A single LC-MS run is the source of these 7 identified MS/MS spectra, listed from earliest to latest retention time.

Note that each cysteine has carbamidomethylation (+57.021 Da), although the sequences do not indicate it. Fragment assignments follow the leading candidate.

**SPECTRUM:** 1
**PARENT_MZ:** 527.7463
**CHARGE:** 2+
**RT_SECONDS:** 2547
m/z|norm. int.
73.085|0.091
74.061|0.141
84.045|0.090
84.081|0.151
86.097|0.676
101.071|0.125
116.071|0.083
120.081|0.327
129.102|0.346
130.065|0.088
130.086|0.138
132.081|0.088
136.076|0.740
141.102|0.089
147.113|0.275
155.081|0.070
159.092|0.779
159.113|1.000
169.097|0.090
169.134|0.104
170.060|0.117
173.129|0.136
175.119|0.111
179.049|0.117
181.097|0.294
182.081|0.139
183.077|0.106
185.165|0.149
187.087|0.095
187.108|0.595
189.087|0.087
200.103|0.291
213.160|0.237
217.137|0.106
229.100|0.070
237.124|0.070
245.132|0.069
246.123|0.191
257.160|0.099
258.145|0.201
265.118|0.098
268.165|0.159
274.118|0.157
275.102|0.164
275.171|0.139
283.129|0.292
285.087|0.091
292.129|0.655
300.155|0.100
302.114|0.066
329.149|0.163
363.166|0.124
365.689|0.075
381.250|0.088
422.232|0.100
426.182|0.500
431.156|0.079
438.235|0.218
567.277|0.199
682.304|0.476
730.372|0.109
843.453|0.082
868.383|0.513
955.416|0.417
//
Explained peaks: 147.113 [y1 +K] | 275.171 [y2 +Q] | 438.235 [y3 +Y] | 567.277 [y4 +E] | 682.304 [y5 +D] | 868.383 [y6 +W] | 955.416 [y7 +S] | 187.108 [b2 +VS] | 129.102 [y1-H2O] | 130.086 [y1-NH3] | 257.160 [y2-H2O] | 258.145 [y2-NH3] | 426.182 [y6-NH3(2+)] | 169.097 [b2-H2O] | 159.113 [a2] | 246.123 [internal SW-CO] | 274.118 [internal SW] | 292.129 [internal YQ] | 302.114 [internal WD] | 431.156 [internal WDE] | 84.045 [Imm-E-H2O] | 84.081 [Imm-K-NH3] | 101.071 [Imm-Q] | 136.076 [Imm-Y] | 159.092 [Imm-W]
Rank 1: VSWDEYQK
Estimated confidence: high, 99%
Mods: none
Matched intensity: 60%
Taxon: Porites lobata

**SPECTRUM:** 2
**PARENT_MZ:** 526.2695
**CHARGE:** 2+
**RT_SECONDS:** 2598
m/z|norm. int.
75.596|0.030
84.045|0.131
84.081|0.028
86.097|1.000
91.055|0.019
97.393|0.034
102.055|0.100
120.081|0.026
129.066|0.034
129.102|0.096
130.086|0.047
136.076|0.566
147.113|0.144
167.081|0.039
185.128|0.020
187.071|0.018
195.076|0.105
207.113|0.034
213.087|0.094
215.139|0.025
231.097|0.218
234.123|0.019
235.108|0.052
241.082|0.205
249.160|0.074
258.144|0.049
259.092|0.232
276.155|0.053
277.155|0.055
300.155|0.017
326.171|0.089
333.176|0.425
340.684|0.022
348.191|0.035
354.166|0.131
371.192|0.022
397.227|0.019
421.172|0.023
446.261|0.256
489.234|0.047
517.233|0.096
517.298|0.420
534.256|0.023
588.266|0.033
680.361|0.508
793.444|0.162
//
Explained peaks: 147.113 [y1 +K] | 276.155 [y2 +E] | 333.176 [y3 +G] | 446.261 [y4 +I] | 517.298 [y5 +A] | 680.361 [y6 +Y] | 340.684 [y6(2+)] | 793.444 [y7 +I] | 397.227 [y7(2+)] | 259.092 [b2 +EE] | 129.102 [y1-H2O] | 130.086 [y1-NH3] | 258.144 [y2-H2O] | 241.082 [b2-H2O] | 354.166 [b3-H2O] | 517.233 [b4-H2O] | 588.266 [b5-H2O] | 102.055 [a1] | 231.097 [a2] | 185.128 [internal AI] | 187.071 [internal GE] | 207.113 [internal YA-CO] | 235.108 [internal YA] | 249.160 [internal IY-CO] | 277.155 [internal IY] | 300.155 [internal IGE] | 348.191 [internal IYA] | 371.192 [internal AIGE] | 84.045 [Imm-E-H2O] | 84.081 [Imm-K-NH3] | 86.097 [Imm-L/I] | 136.076 [Imm-Y]
Rank 1: EEIYAIGEK
Estimated confidence: high, 99%
Mods: none
Matched intensity: 90%
Taxon: Porites lobata

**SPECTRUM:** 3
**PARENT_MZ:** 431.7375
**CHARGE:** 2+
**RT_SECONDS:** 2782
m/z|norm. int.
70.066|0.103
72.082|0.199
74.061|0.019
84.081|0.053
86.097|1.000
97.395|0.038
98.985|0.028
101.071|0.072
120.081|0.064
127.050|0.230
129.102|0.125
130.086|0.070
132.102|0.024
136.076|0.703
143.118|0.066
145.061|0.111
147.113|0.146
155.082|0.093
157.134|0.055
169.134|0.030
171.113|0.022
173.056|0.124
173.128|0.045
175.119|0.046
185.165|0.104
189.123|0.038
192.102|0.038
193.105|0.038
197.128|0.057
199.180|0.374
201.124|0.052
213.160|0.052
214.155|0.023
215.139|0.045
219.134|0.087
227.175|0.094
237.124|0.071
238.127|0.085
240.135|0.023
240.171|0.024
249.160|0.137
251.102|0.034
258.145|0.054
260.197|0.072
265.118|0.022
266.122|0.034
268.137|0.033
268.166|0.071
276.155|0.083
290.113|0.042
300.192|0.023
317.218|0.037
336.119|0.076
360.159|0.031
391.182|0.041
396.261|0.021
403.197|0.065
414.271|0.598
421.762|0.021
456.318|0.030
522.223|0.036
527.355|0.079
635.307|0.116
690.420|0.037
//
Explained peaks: 147.113 [y1 +K] | 260.197 [y2 +I] | 317.218 [y3 +G] | 414.271 [y4 +P] | 527.355 [y5 +I] | 690.420 [y6 +Y] | 173.056 [b2 +GD] | 336.119 [b3 +Y] | 129.102 [y1-H2O] | 130.086 [y1-NH3] | 300.192 [y3-NH3] | 396.261 [y4-H2O] | 145.061 [a2] | 143.118 [internal GI-CO] | 155.082 [internal PG] | 171.113 [internal GI] | 268.166 [internal IPG] | 70.066 [Imm-P] | 84.081 [Imm-K-NH3] | 86.097 [Imm-L/I] | 136.076 [Imm-Y]
Rank 1: GDYIPGIK
Estimated confidence: high, 99%
Mods: none
Matched intensity: 56%
Taxon: Porites lobata

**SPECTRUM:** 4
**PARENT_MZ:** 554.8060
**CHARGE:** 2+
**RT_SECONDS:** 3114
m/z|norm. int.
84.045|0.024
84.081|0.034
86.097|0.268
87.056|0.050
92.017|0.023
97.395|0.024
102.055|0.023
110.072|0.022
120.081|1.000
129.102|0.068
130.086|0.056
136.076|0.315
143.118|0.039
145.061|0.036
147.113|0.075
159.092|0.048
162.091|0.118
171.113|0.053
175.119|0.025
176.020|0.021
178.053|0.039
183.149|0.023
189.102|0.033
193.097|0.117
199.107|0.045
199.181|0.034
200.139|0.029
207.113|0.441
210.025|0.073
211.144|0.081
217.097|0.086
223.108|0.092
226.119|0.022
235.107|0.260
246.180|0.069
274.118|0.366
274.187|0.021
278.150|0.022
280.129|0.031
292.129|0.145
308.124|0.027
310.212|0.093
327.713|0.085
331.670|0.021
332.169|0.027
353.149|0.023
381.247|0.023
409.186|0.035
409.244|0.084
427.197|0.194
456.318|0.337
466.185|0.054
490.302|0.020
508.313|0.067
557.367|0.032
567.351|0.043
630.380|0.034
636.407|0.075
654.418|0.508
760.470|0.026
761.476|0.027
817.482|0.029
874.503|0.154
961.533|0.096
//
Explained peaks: 147.113 [y1 +K] | 246.180 [y2 +V] | 456.318 [y4 +PL] | 557.367 [y5 +T] | 654.418 [y6 +P] | 327.713 [y6(2+)] | 817.482 [y7 +Y] | 409.244 [y7(2+)] | 874.503 [y8 +G] | 961.533 [y9 +S] | 235.107 [b2 +FS] | 292.129 [b3 +G] | 129.102 [y1-H2O] | 130.086 [y1-NH3] | 636.407 [y6-H2O] | 217.097 [b2-H2O] | 274.118 [b3-H2O] | 207.113 [a2] | 145.061 [internal SG] | 171.113 [internal PT-CO] | 183.149 [internal PL-CO] | 199.107 [internal PT] | 211.144 [internal PL] | 308.124 [internal SGY] | 310.212 [internal PLV] | 508.313 [internal PTPLV] | 84.081 [Imm-K-NH3] | 86.097 [Imm-L/I] | 120.081 [Imm-F] | 136.076 [Imm-Y]
Rank 1: FSGYPTPLVK
Estimated confidence: high, 99%
Mods: none
Matched intensity: 77%
Taxon: Porites lobata

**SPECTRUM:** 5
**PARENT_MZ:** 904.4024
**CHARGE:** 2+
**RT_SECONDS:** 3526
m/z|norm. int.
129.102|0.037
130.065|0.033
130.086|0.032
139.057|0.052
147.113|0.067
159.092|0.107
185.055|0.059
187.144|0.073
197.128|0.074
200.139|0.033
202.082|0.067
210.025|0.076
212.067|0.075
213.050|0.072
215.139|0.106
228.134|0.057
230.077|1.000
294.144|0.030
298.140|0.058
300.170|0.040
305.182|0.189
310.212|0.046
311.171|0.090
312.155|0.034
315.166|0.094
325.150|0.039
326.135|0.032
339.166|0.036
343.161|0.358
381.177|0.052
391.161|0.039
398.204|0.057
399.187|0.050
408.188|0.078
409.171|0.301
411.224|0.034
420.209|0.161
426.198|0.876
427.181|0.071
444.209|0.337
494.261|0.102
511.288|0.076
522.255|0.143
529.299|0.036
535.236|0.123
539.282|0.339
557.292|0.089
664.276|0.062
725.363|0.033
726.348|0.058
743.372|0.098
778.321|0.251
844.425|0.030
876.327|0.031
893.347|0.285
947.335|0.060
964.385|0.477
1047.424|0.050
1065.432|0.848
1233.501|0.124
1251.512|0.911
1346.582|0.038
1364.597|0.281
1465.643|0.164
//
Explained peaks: 147.113 [y1 +K] | 305.182 [y3 +GT] | 420.209 [y4 +D] | 535.236 [y5 +D] | 664.276 [y6 +E] | 778.321 [y7 +N] | 893.347 [y8 +D] | 964.385 [y9 +A] | 1065.432 [y10 +T] | 1251.512 [y11 +W] | 1364.597 [y12 +L] | 1465.643 [y13 +T] | 230.077 [b2 +DN] | 343.161 [b3 +L] | 444.209 [b4 +T] | 557.292 [b5 +L] | 743.372 [b6 +W] | 844.425 [b7 +T] | 129.102 [y1-H2O] | 130.086 [y1-NH3] | 876.327 [y8-NH3] | 1047.424 [y10-H2O] | 1233.501 [y11-H2O] | 1346.582 [y12-H2O] | 212.067 [b2-H2O] | 213.050 [b2-NH3] | 325.150 [b3-H2O] | 326.135 [b3-NH3] | 426.198 [b4-H2O] | 427.181 [b4-NH3] | 539.282 [b5-H2O] | 725.363 [b6-H2O] | 726.348 [b6-NH3] | 202.082 [a2] | 315.166 [a3] | 529.299 [a5] | 187.144 [internal LT-CO] | 197.128 [internal LT-H2O] | 200.139 [internal NL-CO] | 215.139 [internal LT] | 228.134 [internal NL] | 300.170 [internal LW] | 159.092 [Imm-W]
Rank 1: DNLTLWTADNEDDGTK
Estimated confidence: high, 99%
Mods: none
Matched intensity: 85%
Taxon: Porites lobata

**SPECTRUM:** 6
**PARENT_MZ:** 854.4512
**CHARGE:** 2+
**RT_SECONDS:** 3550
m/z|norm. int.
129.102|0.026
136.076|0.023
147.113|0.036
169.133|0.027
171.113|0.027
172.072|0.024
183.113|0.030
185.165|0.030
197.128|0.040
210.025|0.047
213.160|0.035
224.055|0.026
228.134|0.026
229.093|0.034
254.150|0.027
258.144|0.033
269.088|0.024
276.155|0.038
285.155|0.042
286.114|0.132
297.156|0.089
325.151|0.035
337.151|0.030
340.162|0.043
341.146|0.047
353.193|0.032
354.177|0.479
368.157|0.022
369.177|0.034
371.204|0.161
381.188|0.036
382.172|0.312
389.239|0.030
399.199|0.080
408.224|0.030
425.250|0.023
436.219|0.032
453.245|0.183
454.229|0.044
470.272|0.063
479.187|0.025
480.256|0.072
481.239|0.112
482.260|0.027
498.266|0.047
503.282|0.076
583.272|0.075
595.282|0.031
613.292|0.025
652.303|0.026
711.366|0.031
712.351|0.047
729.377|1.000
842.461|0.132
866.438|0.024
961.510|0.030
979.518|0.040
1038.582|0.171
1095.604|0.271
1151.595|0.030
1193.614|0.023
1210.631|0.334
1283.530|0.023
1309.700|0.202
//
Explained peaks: 147.113 [y1 +K] | 276.155 [y2 +E] | 389.239 [y3 +L] | 503.282 [y4 +N] | 729.377 [y6 +PE] | 842.461 [y7 +I] | 1038.582 [y9 +PV] | 1095.604 [y10 +G] | 1210.631 [y11 +D] | 1309.700 [y12 +V] | 229.093 [b3 +GGN] | 286.114 [b4 +G] | 399.199 [b5 +L] | 498.266 [b6 +V] | 613.292 [b7 +D] | 866.438 [b10 +GPV] | 979.518 [b11 +I] | 129.102 [y1-H2O] | 258.144 [y2-H2O] | 711.366 [y6-H2O] | 712.351 [y6-NH3] | 1193.614 [y11-NH3] | 269.088 [b4-NH3] | 381.188 [b5-H2O] | 382.172 [b5-NH3] | 480.256 [b6-H2O] | 481.239 [b6-NH3] | 595.282 [b7-H2O] | 652.303 [b8-H2O] | 961.510 [b11-H2O] | 371.204 [a5] | 470.272 [a6] | 169.133 [internal PV-CO] | 171.113 [internal GL] | 172.072 [internal GN] | 185.165 [internal LV-CO] | 197.128 [internal PV] | 213.160 [internal LV] | 228.134 [internal NL] | 254.150 [internal GPV] | 285.155 [internal NGL] | 341.146 [internal PEN] | 369.177 [internal VDGP] | 454.229 [internal IPEN] | 583.272 [internal PENLE]
Rank 1: GGNGLVDGPVIPENLEK
Estimated confidence: high, 99%
Mods: none
Matched intensity: 77%
Taxon: Porites lobata

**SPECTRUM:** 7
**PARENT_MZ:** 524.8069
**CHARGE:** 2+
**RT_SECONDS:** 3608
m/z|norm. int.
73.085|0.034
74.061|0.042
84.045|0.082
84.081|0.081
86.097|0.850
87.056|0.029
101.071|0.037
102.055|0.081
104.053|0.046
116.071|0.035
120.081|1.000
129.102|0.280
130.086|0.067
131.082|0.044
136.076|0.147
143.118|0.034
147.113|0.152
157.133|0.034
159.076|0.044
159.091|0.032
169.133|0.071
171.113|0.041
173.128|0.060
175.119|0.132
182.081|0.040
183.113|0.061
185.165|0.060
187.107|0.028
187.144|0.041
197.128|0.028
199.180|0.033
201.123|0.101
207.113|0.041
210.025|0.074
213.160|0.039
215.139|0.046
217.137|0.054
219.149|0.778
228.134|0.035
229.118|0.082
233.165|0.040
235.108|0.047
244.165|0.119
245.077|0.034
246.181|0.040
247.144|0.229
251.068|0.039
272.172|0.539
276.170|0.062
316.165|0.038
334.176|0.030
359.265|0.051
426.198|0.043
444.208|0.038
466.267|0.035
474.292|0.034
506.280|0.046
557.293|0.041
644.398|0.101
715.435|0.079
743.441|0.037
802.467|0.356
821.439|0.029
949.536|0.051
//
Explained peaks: 147.113 [y1 +K] | 246.181 [y2 +V] | 359.265 [y3 +L] | 474.292 [y4 +D] | 644.398 [y6 +GL] | 715.435 [y7 +A] | 802.467 [y8 +S] | 949.536 [y9 +F] | 247.144 [b2 +VF] | 334.176 [b3 +S] | 129.102 [y1-H2O] | 130.086 [y1-NH3] | 466.267 [y9-H2O(2+)] | 316.165 [b3-H2O] | 219.149 [a2] | 131.082 [internal SA-CO] | 143.118 [internal GL-CO] | 159.076 [internal SA] | 171.113 [internal GL] | 185.165 [internal LV-CO] | 201.123 [internal LD-CO] | 207.113 [internal FS-CO] | 213.160 [internal LV] | 229.118 [internal LD] | 235.108 [internal FS] | 84.081 [Imm-K-NH3] | 86.097 [Imm-L/I] | 120.081 [Imm-F]
Rank 1: VFSAGLDLVK
Estimated confidence: high, 99%
Mods: none
Matched intensity: 67%
Taxon: Porites lobata

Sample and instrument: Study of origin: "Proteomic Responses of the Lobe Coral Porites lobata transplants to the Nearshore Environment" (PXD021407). The sample under study is from Porites lobata. Reciprocal transplant experiment with lobe coral colonies from a polluted nearshore site and a less polluted offshore site, testing whether the populations are locally adapted. Fragments of three colonies per population were back- or cross-transplanted for 30 days (4 origin-by-site treatments) and the coral host proteome was compared. Recorded for this sample: material: coral fragment; extract: host S9 post-mitochondrial protein fraction, tryptic digest. Proteolysis was carried out with trypsin. Instrument: Q Exactive (fragmentation by HCD).